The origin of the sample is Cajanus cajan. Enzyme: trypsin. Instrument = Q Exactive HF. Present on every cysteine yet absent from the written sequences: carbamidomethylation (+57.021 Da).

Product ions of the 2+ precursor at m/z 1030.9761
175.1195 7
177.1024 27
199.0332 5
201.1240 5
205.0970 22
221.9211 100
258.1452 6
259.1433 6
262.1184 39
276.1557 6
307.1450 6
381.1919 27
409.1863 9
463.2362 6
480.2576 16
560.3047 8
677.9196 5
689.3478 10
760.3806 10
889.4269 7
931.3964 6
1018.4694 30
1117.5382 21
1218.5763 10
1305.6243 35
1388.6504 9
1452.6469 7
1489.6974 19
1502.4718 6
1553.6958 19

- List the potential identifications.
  {"GFGFVTM(ox)STVEEAENAVEK": 0.99}

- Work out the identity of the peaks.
  262.1184 b(3)
1305.6243 y(12)
1018.4694 y(9)
177.1024 a(2)
381.1919 a(4)
205.0970 b(2)
1117.5382 y(10)
1553.6958 y(14)
1489.6974 y(14)-CH4SO
1218.5763 y(11)
760.3806 y(7)
689.3478 y(6)
409.1863 b(4)
1388.6504 y(13)-CH4SO
560.3047 y(5)
889.4269 y(8)
1452.6469 y(13)
276.1557 y(2)
258.1452 y(2)-H2O
201.1240 VT internal

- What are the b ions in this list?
  b2, b3 and b4.